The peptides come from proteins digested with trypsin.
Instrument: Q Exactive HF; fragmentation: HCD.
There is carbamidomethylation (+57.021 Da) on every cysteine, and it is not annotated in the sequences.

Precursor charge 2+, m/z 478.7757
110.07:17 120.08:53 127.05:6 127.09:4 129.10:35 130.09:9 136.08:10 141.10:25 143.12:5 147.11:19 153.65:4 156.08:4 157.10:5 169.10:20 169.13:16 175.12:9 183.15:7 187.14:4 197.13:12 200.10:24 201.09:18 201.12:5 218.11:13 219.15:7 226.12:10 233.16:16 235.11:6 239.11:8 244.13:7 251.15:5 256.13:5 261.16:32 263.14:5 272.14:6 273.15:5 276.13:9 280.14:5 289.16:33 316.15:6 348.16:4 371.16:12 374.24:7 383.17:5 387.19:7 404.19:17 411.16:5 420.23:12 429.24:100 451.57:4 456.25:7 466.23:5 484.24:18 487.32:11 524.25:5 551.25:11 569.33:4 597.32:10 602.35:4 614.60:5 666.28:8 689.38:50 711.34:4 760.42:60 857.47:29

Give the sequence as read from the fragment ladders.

Precursor at m/z 478.7757 and 2+, hence neutral mass 955.537 Da.

y ions, from the C-terminus, starting at water plus a proton (19.018):
y1 147.11: +128.09 = K
y2 261.16: +114.05 = N
y3 374.24: +113.08 = L/I
y4 487.32: +113.08 = L/I
y5 602.35: +115.03 = D
y6 689.38: +87.03 = S
y7 760.42: +71.04 = A
y8 857.47: +97.05 = P
Difference between MH+ and the last y ion: 99.07 = V

The peptide comes out as VPASDLINK, calculated mass 955.534 Da. The ladders do not distinguish L from I.

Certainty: 99%
What each peak is: 429.24 (y8++); 760.42 (y7+); 689.38 (y6+); 129.10 (y1-H2O+); 261.16 (y2+); 857.47 (y8+); 141.10 (int(PA-CO)); 169.10 (int(PA)); 147.11 (y1+); 484.24 (int(PASDL)); 169.13 (a2+); 197.13 (b2+); 371.16 (int(PASD)); 420.23 (y8-H2O++); 487.32 (y4+); 130.09 (y1-NH3+); 244.13 (y2-NH3+); 374.24 (y3+); 456.25 (int(DLIN)); 316.15 (int(SDL)); 256.13 (int(PAS)); 602.35 (y5+)